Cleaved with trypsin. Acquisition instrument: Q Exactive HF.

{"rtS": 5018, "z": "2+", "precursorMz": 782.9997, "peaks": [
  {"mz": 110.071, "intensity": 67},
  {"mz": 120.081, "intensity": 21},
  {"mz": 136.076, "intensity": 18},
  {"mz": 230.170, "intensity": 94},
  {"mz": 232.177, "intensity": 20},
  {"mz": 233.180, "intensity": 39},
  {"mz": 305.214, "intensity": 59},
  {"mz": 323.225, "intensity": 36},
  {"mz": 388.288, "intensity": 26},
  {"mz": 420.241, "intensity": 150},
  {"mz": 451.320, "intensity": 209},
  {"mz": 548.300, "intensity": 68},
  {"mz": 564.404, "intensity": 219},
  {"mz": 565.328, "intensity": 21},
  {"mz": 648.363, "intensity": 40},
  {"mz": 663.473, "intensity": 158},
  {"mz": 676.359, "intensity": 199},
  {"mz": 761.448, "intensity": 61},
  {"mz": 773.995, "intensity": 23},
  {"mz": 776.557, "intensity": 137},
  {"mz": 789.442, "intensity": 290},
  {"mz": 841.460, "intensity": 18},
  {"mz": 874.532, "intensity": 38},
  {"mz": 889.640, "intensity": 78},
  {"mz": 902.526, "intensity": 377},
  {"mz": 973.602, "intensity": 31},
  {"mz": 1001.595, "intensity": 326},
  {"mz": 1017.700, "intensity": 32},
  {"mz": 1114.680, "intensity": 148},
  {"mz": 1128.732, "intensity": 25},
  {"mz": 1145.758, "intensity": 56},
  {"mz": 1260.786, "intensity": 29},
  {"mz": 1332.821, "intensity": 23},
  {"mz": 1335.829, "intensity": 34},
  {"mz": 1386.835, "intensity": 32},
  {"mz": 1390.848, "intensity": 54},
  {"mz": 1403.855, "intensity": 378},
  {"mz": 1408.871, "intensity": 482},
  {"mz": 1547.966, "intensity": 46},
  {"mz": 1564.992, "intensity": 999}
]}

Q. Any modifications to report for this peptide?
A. Yes. On the peptide: a TMTpro tag on the N-terminus and a TMTpro tag on K8.

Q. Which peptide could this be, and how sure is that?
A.
#1 [TMTpro]-DQQLLVLK[TMTpro] 0.99

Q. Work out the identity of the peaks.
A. 305.214 [cleaved tag], 420.241 [b1], 451.320 [y1], 548.300 [b2], 564.404 [y2], 648.363 [a3], 663.473 [y3], 676.359 [b3], 761.448 [a4], 773.995 [precursor-H2O++], 776.557 [y4], 789.442 [b4], 874.532 [a5], 889.640 [y5], 902.526 [b5], 973.602 [a6], 1001.595 [b6], 1017.700 [y6], 1114.680 [b7], 1128.732 [y7-NH3], 1145.758 [y7], 1564.992 [precursor]